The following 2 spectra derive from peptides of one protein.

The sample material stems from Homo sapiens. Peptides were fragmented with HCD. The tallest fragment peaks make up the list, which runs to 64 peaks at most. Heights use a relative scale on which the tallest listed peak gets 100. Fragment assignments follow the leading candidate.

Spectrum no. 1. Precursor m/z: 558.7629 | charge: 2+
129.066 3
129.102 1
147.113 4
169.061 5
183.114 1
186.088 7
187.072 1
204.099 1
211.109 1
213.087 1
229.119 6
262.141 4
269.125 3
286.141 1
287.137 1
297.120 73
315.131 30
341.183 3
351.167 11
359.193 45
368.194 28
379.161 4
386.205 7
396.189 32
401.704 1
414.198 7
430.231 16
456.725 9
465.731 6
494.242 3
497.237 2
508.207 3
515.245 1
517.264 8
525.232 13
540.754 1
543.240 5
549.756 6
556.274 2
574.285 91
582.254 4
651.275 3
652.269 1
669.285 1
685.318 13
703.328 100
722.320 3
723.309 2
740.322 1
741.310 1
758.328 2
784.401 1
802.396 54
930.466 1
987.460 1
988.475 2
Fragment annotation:
y1-H2O+ 129.102
y1+ 147.113
b2-H2O+ 169.061
internal-GQ 186.088
b2+ 187.072
internal-VE-H2O 211.109
internal-PD 213.087
internal-VE 229.119
y2+ 262.141
internal-VEG 286.141
a3+ 287.137
b3-H2O+ 297.120
b3+ 315.131
y3-H2O+ 341.183
y3+ 359.193
a4+ 386.205
b4-H2O+ 396.189
y8++ 401.704
b4+ 414.198
y4+ 430.231
y9-H2O++ 456.725
y9++ 465.731
y10++ 494.242
a5+ 515.245
y5+ 517.264
b5-H2O+ 525.232
b5+ 543.240
precursor-H2O++ 549.756
y6-H2O+ 556.274
y6+ 574.285
b6-H2O+ 582.254
b7-H2O+ 669.285
y7-H2O+ 685.318
y7+ 703.328
b8-H2O+ 740.322
b8-NH3+ 741.310
b8+ 758.328
y8+ 802.396
Top candidate: EGQVEGSAPDK, 0.99

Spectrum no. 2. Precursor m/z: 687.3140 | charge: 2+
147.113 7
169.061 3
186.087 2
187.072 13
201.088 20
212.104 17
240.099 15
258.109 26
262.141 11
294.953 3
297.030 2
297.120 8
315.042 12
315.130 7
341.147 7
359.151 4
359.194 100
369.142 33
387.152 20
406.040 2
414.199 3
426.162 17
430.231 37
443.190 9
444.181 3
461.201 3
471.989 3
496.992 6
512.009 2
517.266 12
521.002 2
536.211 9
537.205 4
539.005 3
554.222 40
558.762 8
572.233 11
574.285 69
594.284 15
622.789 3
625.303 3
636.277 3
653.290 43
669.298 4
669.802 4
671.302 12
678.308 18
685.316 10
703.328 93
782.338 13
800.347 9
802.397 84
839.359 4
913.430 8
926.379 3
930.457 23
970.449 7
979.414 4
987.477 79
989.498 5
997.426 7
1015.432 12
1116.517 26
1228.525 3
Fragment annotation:
y1+ 147.113
b2-H2O+ 169.061
internal-GQ 186.087
b2+ 187.072
internal-AE 201.088
b3-H2O+ 240.099
b3+ 258.109
y2+ 262.141
internal-EGQ-H2O 297.120
internal-EGQ 315.130
y3+ 359.194
b4-H2O+ 369.142
b4+ 387.152
internal-EGQV 414.199
b5-H2O+ 426.162
y4+ 430.231
y5+ 517.266
b6-H2O+ 554.222
y11++ 558.762
b6+ 572.233
y6+ 574.285
y12++ 594.284
y13++ 622.789
b7-H2O+ 653.290
b7+ 671.302
precursor-H2O++ 678.308
y7-H2O+ 685.316
y7+ 703.328
b8-H2O+ 782.338
b8+ 800.347
y8+ 802.397
b9-H2O+ 839.359
y9-NH3+ 913.430
b10-H2O+ 926.379
y9+ 930.457
y10-NH3+ 970.449
y10+ 987.477
b11-H2O+ 997.426
b11+ 1015.432
y11+ 1116.517
Top candidate: EGAEGQVEGSAPDK, 0.99

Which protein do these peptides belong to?
cAMP-dependent protein kinase inhibitor gamma (PKIG, Q9Y2B9).

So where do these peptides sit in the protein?
EGAEGQVEGSAPDK (48-61), EGQVEGSAPDK (51-61).

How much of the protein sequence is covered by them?
18% coverage, from 14 of 76 residues.